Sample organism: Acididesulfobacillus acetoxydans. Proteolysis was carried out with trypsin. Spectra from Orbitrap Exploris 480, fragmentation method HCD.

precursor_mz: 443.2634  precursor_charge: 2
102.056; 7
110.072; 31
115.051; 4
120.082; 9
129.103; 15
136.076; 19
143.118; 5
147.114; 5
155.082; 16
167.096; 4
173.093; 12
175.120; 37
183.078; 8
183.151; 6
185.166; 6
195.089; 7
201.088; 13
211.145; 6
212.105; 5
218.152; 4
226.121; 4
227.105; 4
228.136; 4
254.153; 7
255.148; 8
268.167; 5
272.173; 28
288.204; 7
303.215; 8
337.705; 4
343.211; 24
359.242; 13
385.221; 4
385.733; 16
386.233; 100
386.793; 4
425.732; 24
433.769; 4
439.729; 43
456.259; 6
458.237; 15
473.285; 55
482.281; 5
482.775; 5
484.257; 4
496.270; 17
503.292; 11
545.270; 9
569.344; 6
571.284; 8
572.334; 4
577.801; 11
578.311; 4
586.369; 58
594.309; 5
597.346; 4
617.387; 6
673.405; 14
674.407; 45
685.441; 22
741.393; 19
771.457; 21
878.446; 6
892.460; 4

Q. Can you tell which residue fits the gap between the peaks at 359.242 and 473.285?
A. Here the gap is 114.043, a match for asparagine (N) with its residue mass of 114.043.

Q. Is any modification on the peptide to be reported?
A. No, nothing to report.

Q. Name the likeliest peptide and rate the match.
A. {"EAVLNAIR": "very strong, 99%"}

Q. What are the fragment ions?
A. 175.120 [y1], 288.204 [y2], 359.242 [y3], 473.285 [y4], 586.369 [y5], 685.441 [y6], 201.088 [b2], 456.259 [y4-NH3], 569.344 [y5-NH3], 183.078 [b2-H2O], 102.056 [a1], 173.093 [a2]
Probably co-isolated: LRDEGIGHLYASDAPR (4+), giving 272.173 [y2], 343.211 [y3], 385.221 [b3], 458.237 [y4], 545.270 [y5], 571.284 [b5], 741.393 [b7], 892.460 [y8]